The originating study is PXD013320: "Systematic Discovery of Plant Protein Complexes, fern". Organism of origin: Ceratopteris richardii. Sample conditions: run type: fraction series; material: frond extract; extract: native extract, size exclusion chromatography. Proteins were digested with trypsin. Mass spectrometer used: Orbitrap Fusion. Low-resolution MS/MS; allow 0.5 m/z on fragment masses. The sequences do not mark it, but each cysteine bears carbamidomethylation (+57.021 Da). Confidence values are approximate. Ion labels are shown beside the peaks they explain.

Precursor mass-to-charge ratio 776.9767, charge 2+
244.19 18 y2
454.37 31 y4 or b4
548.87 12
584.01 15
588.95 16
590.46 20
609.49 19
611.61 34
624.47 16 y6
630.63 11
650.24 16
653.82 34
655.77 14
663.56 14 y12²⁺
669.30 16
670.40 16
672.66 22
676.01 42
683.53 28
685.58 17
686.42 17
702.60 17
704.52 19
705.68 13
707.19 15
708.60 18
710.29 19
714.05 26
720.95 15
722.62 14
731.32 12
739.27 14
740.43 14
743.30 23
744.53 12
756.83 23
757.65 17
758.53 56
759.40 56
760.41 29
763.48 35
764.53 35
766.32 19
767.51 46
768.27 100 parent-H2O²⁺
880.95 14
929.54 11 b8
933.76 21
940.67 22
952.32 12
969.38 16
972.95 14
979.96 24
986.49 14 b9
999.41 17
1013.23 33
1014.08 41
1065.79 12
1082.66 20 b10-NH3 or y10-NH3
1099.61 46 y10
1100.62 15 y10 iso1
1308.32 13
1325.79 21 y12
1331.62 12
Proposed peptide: QVLIYQALGLPLPK
Confidence in the match: 0.90
Modified residues: none | Chemical formula: C75H125N17O18 | Theoretical neutral mass: 1551.9389 Da | Share of listed intensity explained: 21% | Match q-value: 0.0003 | Source protein: glutamate--tRNA ligase (KP509_05G077500, A0A8T2UUV4) | Location: 308-321 | Species: Ceratopteris richardii | Precursor neutral mass: 1551.939 Da